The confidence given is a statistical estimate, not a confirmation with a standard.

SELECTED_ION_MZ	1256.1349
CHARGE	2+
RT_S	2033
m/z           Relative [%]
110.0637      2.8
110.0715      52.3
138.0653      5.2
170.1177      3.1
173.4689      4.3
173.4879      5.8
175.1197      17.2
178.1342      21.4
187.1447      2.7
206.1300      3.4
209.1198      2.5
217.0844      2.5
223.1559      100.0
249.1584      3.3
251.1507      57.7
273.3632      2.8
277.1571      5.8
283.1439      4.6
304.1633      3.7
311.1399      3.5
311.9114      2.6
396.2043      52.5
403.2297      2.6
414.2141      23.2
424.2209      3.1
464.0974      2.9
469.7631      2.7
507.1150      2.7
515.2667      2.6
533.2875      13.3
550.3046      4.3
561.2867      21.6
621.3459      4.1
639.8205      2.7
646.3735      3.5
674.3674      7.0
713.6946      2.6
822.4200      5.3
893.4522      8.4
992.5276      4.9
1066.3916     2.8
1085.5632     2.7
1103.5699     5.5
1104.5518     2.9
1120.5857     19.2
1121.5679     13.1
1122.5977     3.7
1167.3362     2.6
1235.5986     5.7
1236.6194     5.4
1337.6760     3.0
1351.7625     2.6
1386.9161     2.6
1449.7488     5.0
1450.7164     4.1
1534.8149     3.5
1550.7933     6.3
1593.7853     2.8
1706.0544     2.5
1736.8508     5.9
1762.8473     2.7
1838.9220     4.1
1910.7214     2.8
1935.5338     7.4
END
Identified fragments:
175.1197  y(1) +R
304.1633  y(2) +E
403.2297  y(3) +V
550.3046  y(4) +F
621.3459  y(5) +A
822.4200  y(7) +NS
893.4522  y(8) +A
992.5276  y(9) +V
1120.5857  y(10) +Q
1235.5986  y(11) +D
1449.7488  y(12) +K(+86.04)
1550.7933  y(13) +T
1736.8508  y(15) +GE
251.1507  b(2) +HI
414.2141  b(3) +Y
561.2867  b(4) +F
674.3674  b(5) +I
1104.5518  b(19)^2
1103.5699  y(10)-17
396.2043  b(3)-18
223.1559  a(2)
533.2875  a(4)
646.3735  a(5)
277.1571  internal IY
283.1439  internal YF-28
311.1399  internal YF
110.0715  imm. H
Proposed sequence: HIYFITGETK(+86.04)DQVANSAFVER
Match confidence: 0.90
Competing matches: n/a
Mods: hydroxyisobutyrylation on K10 | Molecular formula: C113H171N29O36 | Calculated mass: 2510.2442 Da | Error: +4.4 ppm | Bonds covered: 17 of 20 | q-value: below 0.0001 | Species: Mus musculus | Precursor neutral mass: 2510.255 Da | Stretches of unproven order: H1-I2, G7-E8, N15-S16

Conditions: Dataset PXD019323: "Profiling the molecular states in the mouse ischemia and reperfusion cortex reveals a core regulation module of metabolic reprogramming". The material is from Mus musculus. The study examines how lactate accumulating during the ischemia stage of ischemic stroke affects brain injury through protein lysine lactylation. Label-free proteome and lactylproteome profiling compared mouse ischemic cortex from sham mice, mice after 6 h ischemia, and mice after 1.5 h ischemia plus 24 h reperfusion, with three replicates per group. The digest was prepared with trypsin. Instrument and fragmentation method: Q Exactive Plus, HCD.